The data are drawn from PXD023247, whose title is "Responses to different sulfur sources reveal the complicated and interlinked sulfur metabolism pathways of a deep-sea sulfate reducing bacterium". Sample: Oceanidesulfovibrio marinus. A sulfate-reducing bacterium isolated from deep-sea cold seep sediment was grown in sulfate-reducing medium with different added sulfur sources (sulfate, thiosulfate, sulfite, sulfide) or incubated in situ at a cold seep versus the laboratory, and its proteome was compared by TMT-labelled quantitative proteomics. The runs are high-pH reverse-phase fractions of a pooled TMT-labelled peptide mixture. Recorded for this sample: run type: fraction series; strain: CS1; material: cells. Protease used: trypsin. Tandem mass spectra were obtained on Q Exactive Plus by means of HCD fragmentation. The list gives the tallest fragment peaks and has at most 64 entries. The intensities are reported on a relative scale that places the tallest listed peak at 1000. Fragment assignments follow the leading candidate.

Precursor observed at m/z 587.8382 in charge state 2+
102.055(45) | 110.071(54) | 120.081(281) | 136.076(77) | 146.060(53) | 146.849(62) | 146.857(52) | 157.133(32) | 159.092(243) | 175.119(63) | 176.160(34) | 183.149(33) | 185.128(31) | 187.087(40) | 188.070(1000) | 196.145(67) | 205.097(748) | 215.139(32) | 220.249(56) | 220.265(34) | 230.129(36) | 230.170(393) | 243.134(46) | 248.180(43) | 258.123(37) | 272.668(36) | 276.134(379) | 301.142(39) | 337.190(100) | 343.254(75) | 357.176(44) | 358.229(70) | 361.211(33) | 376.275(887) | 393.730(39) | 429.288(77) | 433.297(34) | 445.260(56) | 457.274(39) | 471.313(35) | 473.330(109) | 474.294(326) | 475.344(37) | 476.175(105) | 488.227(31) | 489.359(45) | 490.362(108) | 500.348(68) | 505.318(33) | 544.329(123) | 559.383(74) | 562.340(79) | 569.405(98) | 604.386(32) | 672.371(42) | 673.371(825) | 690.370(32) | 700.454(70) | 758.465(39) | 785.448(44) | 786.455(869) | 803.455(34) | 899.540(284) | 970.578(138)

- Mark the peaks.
  y1 at 205.10; y2 at 276.13; b1 at 358.23; b2 at 445.26; b3 at 544.33; b4 at 673.37; b5 at 786.46; b6 at 899.54; b7 at 970.58; y1-18 at 187.09; y2-18 at 258.12; a5 at 758.47; internal LA-28 at 157.13; internal LA at 185.13; internal EL-28 at 215.14; internal EL at 243.13; imm. E at 102.06; imm. W at 159.09; intact tag at 230.17

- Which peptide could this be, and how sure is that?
  (tmt)-QSVELLAW (99%)

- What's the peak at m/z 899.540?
  m/z 899.540 is b6: the first 6 residues (QSVELL), charge 1+.

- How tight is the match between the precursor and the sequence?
  The deviation from the calculated m/z of 587.8371 is +1.9 ppm.